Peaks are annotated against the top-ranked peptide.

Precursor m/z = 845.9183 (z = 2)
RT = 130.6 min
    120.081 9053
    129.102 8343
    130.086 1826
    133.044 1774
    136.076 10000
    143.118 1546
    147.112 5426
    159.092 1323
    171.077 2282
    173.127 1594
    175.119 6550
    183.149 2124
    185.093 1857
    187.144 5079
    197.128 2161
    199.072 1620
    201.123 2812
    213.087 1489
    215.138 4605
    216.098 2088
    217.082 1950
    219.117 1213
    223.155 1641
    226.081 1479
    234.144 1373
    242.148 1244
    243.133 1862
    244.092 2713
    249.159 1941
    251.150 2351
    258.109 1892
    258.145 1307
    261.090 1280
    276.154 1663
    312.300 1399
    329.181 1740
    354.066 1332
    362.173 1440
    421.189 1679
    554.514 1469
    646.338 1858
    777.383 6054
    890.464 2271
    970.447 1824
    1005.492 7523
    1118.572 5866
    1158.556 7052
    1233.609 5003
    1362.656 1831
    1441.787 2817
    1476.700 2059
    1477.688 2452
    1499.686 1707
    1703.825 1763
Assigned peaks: 147.11 = y1, 276.15 = y2, 646.34 = y5, 777.38 = y6, 890.46 = y7, 1005.49 = y8, 1118.57 = y9, 1233.61 = y10, 1362.66 = y11, 1476.70 = y12, 215.14 = b2, 329.18 = b3, 129.10 = y1-H2O, 130.09 = y1-NH3, 258.15 = y2-H2O, 197.13 = b2-H2O, 187.14 = a2
Best match: LTNEN[Deamidated]LDLMEQLEK, secure
Modified residues: deamidation on N5 | Chemical formula: C71H119N17O28S | Theoretical neutral mass: 1689.8131 Da | Intensity explained: 41% | Cleavages seen: 10 of 13 | Species: Mus musculus | Observed mass: 1689.822 Da | Order not shown by the fragments: L1-T2, E10-L12

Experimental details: Sample species: Mus musculus. Experimental condition: material: whole brain lysate immunoprecipitate; treatment: anti-Gαo IP, GTPγS; dose: 100 µM nucleotide; extract: gel plug in-gel tryptic digest. Protein digestion was performed with trypsin. Which instrument and fragmentation? Q Exactive Plus and HCD.